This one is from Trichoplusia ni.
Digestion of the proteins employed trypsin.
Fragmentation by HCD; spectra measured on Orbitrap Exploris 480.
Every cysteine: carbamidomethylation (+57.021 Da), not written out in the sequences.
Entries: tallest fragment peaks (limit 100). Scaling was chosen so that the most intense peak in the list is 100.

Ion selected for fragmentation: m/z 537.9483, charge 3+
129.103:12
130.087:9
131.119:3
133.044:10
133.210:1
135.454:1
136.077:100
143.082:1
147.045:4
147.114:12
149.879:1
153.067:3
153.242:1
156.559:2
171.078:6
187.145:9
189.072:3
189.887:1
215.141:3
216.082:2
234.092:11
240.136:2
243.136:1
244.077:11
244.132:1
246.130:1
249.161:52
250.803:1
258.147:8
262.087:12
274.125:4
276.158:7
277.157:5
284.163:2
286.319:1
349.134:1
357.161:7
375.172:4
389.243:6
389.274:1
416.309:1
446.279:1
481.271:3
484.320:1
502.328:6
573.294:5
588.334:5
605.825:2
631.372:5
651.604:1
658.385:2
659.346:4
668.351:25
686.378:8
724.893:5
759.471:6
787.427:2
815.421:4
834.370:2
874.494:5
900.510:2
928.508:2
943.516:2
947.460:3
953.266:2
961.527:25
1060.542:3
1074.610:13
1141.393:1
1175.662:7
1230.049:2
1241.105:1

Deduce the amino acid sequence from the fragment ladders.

Converting the precursor at m/z 537.9483 (3+) to neutral mass gives 1610.823 Da.

We read the y series from the C-terminus, starting from water plus a proton (19.018):
y1 147.114: +128.096 = K
y2 276.158: +129.044 = E
y3 389.243: +113.085 = L/I
y4 502.328: +113.085 = L/I
y5 631.372: +129.044 = E
y6 759.471: +128.099 = K
y7 874.494: +115.023 = D
y8 961.527: +87.033 = S
y9 1074.610: +113.083 = L/I
y10 1175.662: +101.052 = T
Last y -> MH+ (whole peptide): 436.17 = a gap that this step does not resolve

Result: [436.17]TLSDKELLEK, incomplete where a mass is shown. Read L as L or I.

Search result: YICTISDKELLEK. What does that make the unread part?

YIC(cam) accounts for the 436.17 gap (calc. 436.178).
The peptide's calculated mass is 1610.823 Da.

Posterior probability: 99%
Annotation: y1 at 147.11; y2 at 276.16; y3 at 389.24; y4 at 502.33; y5 at 631.37; y6 at 759.47; y7 at 874.49; y8 at 961.53; y8²⁺ at 481.27; y9 at 1074.61; y10 at 1175.66; y10²⁺ at 588.33; y11²⁺ at 668.35; y12²⁺ at 724.89; b2 at 277.16; y1-H2O at 129.10; y1-NH3 at 130.09; y2-H2O at 258.15; y4-H2O at 484.32; y8-H2O at 943.52; y11-H2O²⁺ at 659.35; a2 at 249.16; internal TI-CO at 187.15; internal TI at 215.14; internal CT-CO at 234.09; internal EL at 243.14; internal CT-H2O at 244.08; internal DK at 244.13; internal IC-CO at 246.13; internal CT at 262.09; internal IC at 274.13; internal ICT-H2O at 357.16; internal ICT at 375.17; immonium C(cam) at 133.04; immonium Y at 136.08